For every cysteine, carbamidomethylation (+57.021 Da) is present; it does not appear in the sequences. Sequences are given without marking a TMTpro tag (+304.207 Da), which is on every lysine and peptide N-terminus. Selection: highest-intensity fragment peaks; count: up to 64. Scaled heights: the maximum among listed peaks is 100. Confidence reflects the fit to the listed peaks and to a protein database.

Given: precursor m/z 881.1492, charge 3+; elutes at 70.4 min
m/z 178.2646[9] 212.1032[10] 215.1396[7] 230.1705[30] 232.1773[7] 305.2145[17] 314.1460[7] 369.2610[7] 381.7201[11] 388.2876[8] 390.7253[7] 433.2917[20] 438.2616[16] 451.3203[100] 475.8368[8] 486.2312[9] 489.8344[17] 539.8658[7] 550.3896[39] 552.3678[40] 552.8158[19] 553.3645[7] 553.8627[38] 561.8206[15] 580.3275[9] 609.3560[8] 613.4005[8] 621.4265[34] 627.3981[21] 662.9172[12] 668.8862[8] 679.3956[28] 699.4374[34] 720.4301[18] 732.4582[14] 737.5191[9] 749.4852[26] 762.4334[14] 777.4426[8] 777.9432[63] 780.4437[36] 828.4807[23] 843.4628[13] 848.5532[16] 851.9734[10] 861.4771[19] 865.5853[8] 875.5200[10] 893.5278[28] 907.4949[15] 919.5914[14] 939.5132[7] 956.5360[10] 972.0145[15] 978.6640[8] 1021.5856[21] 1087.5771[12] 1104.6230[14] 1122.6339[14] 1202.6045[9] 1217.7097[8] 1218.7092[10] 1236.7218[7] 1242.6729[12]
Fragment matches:
305.2145,whole tag
369.2610,b1++
433.2917,b2++
451.3203,y1
489.8344,b3++
552.3678,y2
553.8627,b4++
627.3981,b5++
662.9172,b6++
699.4374,y3
720.4301,b7++
737.5191,b1
777.9432,b8++
828.4807,y4
843.4628,b9++
848.5532,b2-NH3
907.4949,b10++
939.5132,y5-NH3
956.5360,y5
972.0145,b11++
978.6640,b3
1087.5771,y6
1202.6045,y7
ID: KQIQFADDMQEFTK
Estimated probability: 90%
Could also be: none in contention
Modified residues: only the fixed ones; Mass error: -5.5 ppm; Explained intensity: 47%; Cleavages seen: 13 of 13; Protein's organism: Mus musculus; Precursor neutral mass: 2640.426 Da; Order not fixed by the main ion series: none
Another precursor seems to contribute: TSSVTLQTITAQNAAVQAVK (3+), giving y2 550.3896, b3 580.3275, y3 621.4265, b4 679.3956, y4 749.4852, b5 780.4437, b6 893.5278, y6 919.5914, b7 1021.5856, b8 1122.6339

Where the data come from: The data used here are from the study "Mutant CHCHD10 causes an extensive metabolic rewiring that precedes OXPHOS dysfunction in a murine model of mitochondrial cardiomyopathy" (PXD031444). Species sampled: Mus musculus. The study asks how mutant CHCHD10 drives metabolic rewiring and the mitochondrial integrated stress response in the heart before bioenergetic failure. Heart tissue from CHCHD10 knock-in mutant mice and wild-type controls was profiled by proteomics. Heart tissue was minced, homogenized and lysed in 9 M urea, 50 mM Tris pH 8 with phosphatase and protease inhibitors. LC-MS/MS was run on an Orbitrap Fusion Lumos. Sample details: material: heart. Enzymatic digestion was performed using trypsin. For these measurements the instrument was Orbitrap Fusion Lumos and fragmentation was done by HCD.